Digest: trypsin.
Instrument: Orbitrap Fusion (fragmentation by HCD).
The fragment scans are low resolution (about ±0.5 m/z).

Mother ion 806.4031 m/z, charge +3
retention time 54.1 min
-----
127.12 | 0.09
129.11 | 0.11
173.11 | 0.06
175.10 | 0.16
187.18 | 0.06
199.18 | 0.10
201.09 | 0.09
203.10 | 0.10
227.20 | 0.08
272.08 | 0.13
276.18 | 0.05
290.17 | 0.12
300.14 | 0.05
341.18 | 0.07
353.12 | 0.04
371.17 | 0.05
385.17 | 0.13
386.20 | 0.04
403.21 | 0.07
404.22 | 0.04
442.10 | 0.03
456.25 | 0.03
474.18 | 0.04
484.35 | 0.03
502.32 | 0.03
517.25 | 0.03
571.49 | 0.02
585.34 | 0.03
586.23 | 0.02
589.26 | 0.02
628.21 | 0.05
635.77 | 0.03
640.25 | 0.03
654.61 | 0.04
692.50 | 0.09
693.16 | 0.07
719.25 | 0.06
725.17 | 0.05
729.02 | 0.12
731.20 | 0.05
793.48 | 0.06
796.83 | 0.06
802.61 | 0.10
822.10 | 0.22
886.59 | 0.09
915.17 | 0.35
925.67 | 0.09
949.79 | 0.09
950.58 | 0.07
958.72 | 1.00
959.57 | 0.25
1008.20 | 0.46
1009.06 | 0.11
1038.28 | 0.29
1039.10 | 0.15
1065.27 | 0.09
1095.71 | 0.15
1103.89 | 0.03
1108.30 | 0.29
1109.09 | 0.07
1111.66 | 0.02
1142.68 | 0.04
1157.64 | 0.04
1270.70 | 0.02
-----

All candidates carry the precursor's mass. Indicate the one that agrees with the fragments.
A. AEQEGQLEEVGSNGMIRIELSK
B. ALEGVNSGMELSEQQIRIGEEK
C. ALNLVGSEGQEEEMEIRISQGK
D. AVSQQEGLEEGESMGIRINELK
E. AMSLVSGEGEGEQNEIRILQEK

E fits best. Matches among the b and y ions: 4 for A, 4 for B, 2 for C, 2 for D and 21 for E.

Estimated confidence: very strong
Fragment ions: y17++ at 958.72 | y18++ at 1008.20 | y16++ at 915.17 | y20++ at 1108.30 | y14++ at 822.10 | a2 at 175.10 | b3-H2O at 272.08 | b4-H2O at 385.17 | b3 at 290.17 | y12++ at 729.02 | y1-H2O at 129.11 | b2 at 203.10 | y15++ at 886.59 | b4 at 403.21 | y13++ at 793.48 | y2 at 276.18 | y9 at 1142.68 | b5 at 502.32 | y4 at 517.25 | b5-H2O at 484.35 | y10 at 1270.70 | b6 at 589.26